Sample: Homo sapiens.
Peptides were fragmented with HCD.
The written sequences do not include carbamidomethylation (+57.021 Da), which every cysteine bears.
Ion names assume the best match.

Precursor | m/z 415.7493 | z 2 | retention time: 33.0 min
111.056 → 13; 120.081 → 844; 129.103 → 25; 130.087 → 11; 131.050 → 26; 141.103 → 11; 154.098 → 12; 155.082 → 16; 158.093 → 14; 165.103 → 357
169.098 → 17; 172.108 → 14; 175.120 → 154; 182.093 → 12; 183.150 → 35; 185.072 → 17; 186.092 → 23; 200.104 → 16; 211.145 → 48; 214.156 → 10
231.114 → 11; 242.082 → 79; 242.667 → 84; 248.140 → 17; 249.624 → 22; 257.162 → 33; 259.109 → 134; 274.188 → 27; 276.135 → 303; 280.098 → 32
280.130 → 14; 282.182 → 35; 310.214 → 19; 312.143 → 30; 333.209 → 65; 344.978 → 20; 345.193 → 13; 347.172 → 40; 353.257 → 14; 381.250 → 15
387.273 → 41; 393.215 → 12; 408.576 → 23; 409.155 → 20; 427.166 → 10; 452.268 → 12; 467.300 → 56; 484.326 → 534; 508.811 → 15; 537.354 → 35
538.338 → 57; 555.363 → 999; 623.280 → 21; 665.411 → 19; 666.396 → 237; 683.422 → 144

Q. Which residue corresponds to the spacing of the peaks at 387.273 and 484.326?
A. The separation is 97.053, consistent with proline (P) at residue mass 97.053.

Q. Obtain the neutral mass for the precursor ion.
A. Evaluating 2 × (m/z − 1.00728) gives 829.484 Da.

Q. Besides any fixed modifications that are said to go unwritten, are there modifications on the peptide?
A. Negative.

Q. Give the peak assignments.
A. [(175.120, "y1"), (274.188, "y2"), (387.273, "y3"), (484.326, "y4"), (242.667, "y4^2"), (555.363, "y5"), (683.422, "y6"), (276.135, "b2"), (347.172, "b3"), (158.093, "y1-17"), (257.162, "y2-17"), (467.300, "y4-17"), (538.338, "y5-17"), (666.396, "y6-17"), (259.109, "b2-17"), (248.140, "a2"), (141.103, "int AP-28"), (169.098, "int AP"), (172.108, "int QA-28"), (183.150, "int PL-28"), (200.104, "int QA"), (211.145, "int PL"), (282.182, "int APL"), (310.214, "int PLV"), (381.250, "int APLV"), (120.081, "imm(F)")]

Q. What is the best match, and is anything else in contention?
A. FQAPLVR (prob. 99%)